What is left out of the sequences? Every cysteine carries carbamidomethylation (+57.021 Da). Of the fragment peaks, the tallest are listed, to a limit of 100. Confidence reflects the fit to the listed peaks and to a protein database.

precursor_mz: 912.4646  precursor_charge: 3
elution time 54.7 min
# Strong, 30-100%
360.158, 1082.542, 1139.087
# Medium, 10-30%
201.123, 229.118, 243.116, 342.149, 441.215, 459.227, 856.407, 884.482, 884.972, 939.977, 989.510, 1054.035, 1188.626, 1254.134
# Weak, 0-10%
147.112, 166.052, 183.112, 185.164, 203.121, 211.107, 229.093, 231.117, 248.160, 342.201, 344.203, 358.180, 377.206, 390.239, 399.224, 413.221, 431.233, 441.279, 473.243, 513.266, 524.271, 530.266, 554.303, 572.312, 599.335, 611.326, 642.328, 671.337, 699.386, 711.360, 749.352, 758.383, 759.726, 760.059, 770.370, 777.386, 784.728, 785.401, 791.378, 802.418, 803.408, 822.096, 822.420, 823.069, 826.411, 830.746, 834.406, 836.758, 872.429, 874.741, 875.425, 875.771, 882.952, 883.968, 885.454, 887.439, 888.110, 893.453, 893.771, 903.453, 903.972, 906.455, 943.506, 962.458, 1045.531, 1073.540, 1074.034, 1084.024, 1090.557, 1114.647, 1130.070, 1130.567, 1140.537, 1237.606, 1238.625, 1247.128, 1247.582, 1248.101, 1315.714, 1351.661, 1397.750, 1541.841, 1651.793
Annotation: 147.112 is y1 +K, 248.160 is y2 +T, 377.206 is y3 +E, 524.271 is y4 +F, 671.337 is y5 +F, 834.406 is y6 +Y, 962.458 is y7 +Q, 1090.557 is y8 +K, 1237.606 is y9 +F, 1651.793 is y13, 826.411 is y13²⁺, 882.952 is y14²⁺ +I, 939.977 is y15²⁺ +N, 989.510 is y16²⁺ +V, 1054.035 is y17²⁺ +E, 1082.542 is y18²⁺ +G, 1139.087 is y19²⁺ +L, 1188.626 is y20²⁺ +V, 1254.134 is y21²⁺ +M, 229.118 is b2 +EV, 360.158 is b3 +M, 459.227 is b4 +V, 572.312 is b5 +L, 758.383 is b7 +GE, 1073.540 is y8-NH3, 1045.531 is y17-NH3²⁺, 1074.034 is y18-NH3²⁺, 1130.070 is y19-H2O²⁺, 1130.567 is y19-NH3²⁺, 211.107 is b2-H2O, 342.149 is b3-H2O, 441.215 is b4-H2O, 554.303 is b5-H2O, 611.326 is b6-H2O, 201.123 is a2, 431.233 is a4, 906.455 is prec-H2O³⁺, 203.121 is internal VM-CO, 229.093 is internal NN, 231.117 is internal VM, 344.203 is internal MVL, 399.224 is internal VLGE
Rank 1: EVMVLGEVNINNSVFKQYFFETK
Reliability: 0.99
PTMs: none; Chemical formula: C126H191N29O37S; Calculated mass: 2734.3676 Da; Precursor error: +1.6 ppm; Bond coverage: 18 of 22; Order not shown by the fragments: E1-V2, N11-V14

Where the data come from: The sample: run type: standard. Peptide fragmentation: HCD. The peptides are synthetic standards.